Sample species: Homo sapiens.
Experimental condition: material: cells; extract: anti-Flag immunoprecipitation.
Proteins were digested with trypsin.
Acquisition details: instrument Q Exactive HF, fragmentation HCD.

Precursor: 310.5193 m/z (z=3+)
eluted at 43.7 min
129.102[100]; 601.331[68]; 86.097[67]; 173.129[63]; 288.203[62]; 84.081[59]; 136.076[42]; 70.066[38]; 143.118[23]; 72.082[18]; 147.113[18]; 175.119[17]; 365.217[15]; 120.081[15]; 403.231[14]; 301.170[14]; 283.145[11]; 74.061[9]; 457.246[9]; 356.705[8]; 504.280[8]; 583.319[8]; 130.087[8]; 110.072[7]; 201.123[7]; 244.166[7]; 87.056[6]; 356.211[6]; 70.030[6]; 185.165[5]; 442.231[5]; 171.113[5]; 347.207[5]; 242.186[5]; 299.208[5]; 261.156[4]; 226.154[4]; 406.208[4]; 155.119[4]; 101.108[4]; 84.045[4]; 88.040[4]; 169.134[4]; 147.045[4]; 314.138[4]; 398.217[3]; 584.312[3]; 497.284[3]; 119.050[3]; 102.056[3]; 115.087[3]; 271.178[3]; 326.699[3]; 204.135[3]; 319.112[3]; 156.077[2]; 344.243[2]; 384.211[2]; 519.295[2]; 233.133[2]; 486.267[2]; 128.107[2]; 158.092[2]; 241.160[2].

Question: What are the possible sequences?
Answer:
* SLKPTDLR (99%)

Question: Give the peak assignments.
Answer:
imm. P: 70.066
imm. T: 74.061
imm. K-NH3: 84.081
imm. L/I: 86.097
imm. D: 88.040
imm. K: 101.108
y1-NH3: 158.092
a2: 173.129
y1: 175.119
b2: 201.123
int KP: 226.154
int LK: 242.186
y2-NH3: 271.178
y2: 288.203
y5 2+: 301.170
int PTD: 314.138
y6-H2O 2+: 356.211
y6-NH3 2+: 356.705
y6 2+: 365.217
y3: 403.231
int KPTD: 442.231
y4-H2O: 486.267
y4: 504.280
y5-H2O: 583.319
y5: 601.331

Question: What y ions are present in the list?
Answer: y1, y2, y3, y4, y5 and y6.

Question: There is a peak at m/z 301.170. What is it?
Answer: The ion y5 2+ gives the peak at m/z 301.170; it corresponds to the last 5 residues (PTDLR), charge 2+.